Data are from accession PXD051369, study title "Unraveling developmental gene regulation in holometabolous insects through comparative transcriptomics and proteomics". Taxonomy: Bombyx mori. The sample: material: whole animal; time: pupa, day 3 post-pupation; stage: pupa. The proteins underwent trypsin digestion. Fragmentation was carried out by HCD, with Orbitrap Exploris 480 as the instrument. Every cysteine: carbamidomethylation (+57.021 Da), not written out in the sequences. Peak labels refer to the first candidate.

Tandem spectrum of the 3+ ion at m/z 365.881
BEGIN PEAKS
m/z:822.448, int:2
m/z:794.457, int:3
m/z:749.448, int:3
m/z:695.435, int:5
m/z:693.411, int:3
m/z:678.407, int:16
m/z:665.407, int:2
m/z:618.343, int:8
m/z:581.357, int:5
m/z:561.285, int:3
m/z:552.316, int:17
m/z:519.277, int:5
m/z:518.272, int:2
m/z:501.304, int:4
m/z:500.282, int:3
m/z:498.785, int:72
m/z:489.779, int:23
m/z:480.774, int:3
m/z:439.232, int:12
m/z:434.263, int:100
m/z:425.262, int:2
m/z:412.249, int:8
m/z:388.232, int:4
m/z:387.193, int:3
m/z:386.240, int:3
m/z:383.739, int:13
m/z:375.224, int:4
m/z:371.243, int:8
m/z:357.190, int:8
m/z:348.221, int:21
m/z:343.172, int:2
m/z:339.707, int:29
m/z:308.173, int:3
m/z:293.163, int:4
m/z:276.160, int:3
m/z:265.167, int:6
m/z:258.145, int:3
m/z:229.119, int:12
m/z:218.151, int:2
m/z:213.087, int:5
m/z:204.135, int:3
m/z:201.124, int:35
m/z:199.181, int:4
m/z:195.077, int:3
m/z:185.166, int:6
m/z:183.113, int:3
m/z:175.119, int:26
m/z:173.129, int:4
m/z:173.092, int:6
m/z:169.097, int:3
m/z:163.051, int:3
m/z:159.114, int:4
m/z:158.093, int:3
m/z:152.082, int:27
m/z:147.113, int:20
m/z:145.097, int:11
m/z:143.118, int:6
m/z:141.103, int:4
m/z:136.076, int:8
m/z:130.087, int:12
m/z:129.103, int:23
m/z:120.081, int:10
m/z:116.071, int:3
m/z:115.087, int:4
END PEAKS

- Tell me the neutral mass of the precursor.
  Mass (neutral) 1094.621 Da, computed as (m/z − 1.00728) × 3.

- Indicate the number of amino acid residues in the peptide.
  10 residues long.

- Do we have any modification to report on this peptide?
  Modifications to report: none.

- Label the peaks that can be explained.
  175.12 → y1 +R
371.24 → y3 +PV
695.44 → y6 +PAR
348.22 → y6++
383.74 → y7++ +A
434.26 → y8++ +T
498.79 → y9++ +E
229.12 → b2 +VE
822.45 → b8
158.09 → y1-NH3
581.36 → y5-NH3
678.41 → y6-NH3
339.71 → y6-NH3++
749.45 → y7-NH3
375.22 → y7-NH3++
425.26 → y8-H2O++
489.78 → y9-H2O++
201.12 → a2
794.46 → a8
141.10 → internal AP-CO
145.10 → internal TA-CO
169.10 → internal AP
173.09 → internal TA

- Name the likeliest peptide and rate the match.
  VETAPARPVR, probability 0.99

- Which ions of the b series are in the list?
  b2 and b8.

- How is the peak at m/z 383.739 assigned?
  m/z 383.739 is identified as y7++, representing the last 7 residues (APARPVR), charge 2+.

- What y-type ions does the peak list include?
  y1, y3, y6, y7, y8 and y9.